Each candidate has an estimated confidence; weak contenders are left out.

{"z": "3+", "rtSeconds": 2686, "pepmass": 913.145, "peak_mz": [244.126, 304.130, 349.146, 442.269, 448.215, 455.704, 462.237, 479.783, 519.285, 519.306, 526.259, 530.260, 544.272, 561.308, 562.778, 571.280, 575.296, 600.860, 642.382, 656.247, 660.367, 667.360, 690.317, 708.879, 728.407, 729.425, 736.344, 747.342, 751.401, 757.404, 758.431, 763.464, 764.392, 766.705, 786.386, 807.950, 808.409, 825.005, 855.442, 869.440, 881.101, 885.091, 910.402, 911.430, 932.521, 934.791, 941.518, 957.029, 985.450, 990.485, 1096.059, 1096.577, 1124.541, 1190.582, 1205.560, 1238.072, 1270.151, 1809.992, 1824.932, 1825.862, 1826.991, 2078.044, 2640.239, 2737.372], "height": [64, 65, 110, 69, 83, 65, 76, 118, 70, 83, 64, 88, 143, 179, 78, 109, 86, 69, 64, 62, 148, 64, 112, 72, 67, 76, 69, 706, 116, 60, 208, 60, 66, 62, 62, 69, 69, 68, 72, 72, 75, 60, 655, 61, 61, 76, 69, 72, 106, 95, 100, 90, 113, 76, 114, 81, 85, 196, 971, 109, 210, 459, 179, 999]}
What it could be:
* VVSNFIVQALKGEDITLYGDGNQTR (90%)
Modifications: none; Elemental formula: C120H193N33O40; Protein match: dTDP-glucose 4,6-dehydratase (CCNA_01204, A0A0H3C7D3); Location: 188-212; Taxon: Caulobacter vibrioides; Order not fixed by the main ion series: S3-F5, V7-I15, T16-L17, G21-R25
Assigned peaks:
- 747.342: y7
- 910.402: y8
- 2078.044: y19
- 1809.992: b17-H2O
- 660.367: b6
- 1124.541: y10
- 690.317: y6
- 1096.059: y20²⁺
- 530.260: b5-NH3
- 575.296: y5
- 1270.151: y23²⁺
- 562.778: y10²⁺
- 462.237: int(SNFI)
- 941.518: b9-NH3
- 455.704: y8²⁺

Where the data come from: Sample species: Caulobacter vibrioides NA1000. Recorded for this sample: strain: NA1000; material: whole cells. The sample was digested using trypsin. Instrument: timsTOF Pro.